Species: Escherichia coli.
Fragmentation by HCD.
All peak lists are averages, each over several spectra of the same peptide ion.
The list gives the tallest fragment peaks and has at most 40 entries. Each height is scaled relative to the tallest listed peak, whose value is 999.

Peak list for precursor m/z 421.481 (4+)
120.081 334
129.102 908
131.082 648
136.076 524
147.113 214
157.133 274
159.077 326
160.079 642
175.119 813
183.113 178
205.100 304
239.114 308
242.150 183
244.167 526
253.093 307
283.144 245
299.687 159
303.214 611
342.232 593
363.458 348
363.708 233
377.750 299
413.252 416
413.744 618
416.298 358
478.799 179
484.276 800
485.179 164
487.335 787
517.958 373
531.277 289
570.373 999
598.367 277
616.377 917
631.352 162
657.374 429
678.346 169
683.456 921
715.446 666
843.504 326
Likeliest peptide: MTHDNKLQVEAIKR
Assignment confidence: 0.99
Not ruled out: none found
Molecular formula: C71H123N23O22S
Share of listed intensity explained: 54%
From protein: Aspartate carbamoyltransferase regulatory chain (pyrI, P0A7F3)
Residues: 1-14
Taxon: Escherichia coli
Order not fixed by the main ion series: N5-K6
Peak assignments: y5+ (616.377) | y1+ (175.119) | y12+++ (484.276) | y4+ (487.335) | y6+ (715.446) | y7-NH3++ (413.744) | y2+ (303.214) | y11++ (657.374) | y7-H2O++ (413.252) | y13+++ (517.958) | y3+ (416.298) | y12++++ (363.458) | y7+ (843.504) | int(TH) (239.114) | int(HD) (253.093) | a2+ (205.100) | y5-H2O+ (598.367) | y12++++ 13C (363.708) | int(LQ) (242.150) | y8++ (478.799) | b4+ (485.179) | y5-H2O++ (299.687)